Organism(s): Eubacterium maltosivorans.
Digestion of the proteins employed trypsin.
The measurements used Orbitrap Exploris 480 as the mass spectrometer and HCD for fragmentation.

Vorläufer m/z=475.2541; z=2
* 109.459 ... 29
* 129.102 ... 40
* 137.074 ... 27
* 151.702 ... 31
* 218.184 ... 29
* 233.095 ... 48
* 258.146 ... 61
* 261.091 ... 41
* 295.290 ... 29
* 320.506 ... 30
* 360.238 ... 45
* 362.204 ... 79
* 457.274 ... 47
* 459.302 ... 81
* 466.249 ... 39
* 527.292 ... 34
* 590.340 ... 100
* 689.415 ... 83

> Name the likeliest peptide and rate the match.
EMVMVGRK
Match confidence: 0.90

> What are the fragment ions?
y5 at 590.340, y6 at 689.415, y4 at 459.302, a2 at 233.095, y3 at 360.238, b2 at 261.091, y1-H2O at 129.102, precursor-H2O(2+) at 466.249